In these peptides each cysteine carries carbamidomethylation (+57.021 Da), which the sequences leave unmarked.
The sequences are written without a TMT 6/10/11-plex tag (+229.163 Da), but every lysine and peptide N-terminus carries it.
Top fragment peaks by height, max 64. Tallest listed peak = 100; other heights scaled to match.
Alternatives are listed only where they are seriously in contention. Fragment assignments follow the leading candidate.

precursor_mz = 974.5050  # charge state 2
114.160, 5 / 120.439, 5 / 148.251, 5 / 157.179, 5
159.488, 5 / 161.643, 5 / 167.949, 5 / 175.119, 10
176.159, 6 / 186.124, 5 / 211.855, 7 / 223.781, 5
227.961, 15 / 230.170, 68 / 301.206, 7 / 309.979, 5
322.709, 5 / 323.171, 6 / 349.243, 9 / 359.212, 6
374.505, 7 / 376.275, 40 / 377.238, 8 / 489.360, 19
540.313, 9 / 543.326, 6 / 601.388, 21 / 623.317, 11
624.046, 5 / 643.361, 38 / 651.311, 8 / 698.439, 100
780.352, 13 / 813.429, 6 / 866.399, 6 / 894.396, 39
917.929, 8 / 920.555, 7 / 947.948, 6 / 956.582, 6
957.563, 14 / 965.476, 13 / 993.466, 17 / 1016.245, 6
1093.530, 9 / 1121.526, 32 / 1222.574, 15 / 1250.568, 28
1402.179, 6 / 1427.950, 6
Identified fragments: 376.275 y1 +K; 601.388 y3 +PQ; 698.439 y4 +P; 377.238 b1 +F; 651.311 b4 +GGC; 780.352 b5 +E; 894.396 b6 +N; 993.466 b7 +V; 1121.526 b8 +Q; 1250.568 b9 +E; 349.243 a1; 623.317 a4; 866.399 a6; 965.476 a7; 1093.530 a8; 1222.574 a9; 323.171 PPQ internal; 230.170 whole tag
Best candidate: FGGCENVQEPPQK
Estimated probability: 99%
Mods: only the fixed ones
Elemental formula: C79[13C]8H136N20[15N]2O26S
Theoretical neutral mass: 1946.9926 Da
Matched intensity: 64%
Bonds covered: 9 of 12
Protein: Papilin (Ppn, Q868Z9)
Protein positions: 1598-1610
Taxon: Drosophila melanogaster

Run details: This one is from Drosophila melanogaster. Recorded for this sample: material: embryos; time: 18-24 h after egg laying; extract: anti-HA immunoprecipitation; mixed conditions: BRWD3-HA IP and Oregon-R control IP, 3 replicates each. Digested with trypsin. Instrument = Orbitrap Fusion; fragmentation = HCD.